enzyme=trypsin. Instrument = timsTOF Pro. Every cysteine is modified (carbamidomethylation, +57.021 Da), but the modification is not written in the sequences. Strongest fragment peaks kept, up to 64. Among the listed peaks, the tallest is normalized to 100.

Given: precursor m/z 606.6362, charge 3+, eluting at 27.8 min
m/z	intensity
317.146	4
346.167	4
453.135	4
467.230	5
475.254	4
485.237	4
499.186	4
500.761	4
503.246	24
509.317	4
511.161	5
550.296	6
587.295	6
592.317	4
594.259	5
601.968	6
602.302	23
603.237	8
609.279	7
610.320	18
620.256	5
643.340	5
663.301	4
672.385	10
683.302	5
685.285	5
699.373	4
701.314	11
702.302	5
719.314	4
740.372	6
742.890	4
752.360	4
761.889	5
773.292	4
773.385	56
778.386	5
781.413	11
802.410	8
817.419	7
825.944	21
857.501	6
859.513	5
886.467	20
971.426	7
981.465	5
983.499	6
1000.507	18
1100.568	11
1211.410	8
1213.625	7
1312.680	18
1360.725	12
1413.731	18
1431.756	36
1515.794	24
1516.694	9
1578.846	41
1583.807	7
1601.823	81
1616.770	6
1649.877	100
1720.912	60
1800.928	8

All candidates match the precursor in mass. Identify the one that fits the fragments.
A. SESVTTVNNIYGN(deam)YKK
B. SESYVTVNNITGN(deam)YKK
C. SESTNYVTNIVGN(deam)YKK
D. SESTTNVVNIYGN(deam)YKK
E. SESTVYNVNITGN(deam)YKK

Candidate D. Matched fragment ions of the b and y series: 7 for A, 2 for B, 3 for C, 11 for D and 3 for E.

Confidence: 90%
Matched peaks: y5 (610.320), y6 +Y (773.385), y7 +I (886.467), y8 +N (1000.507), y8 2+ (500.761), y9 2+ +V (550.296), y11 +NV (1312.680), y12 +T (1413.731), y14 +ST (1601.823), b6 (620.256), b7 +V (719.314), y8-NH3 (983.499), y14-H2O (1583.807), b6-NH3 (603.237), b7-H2O (701.314), b7-NH3 (702.302), TTN internal (317.146), YGN(deam)Y internal (499.186)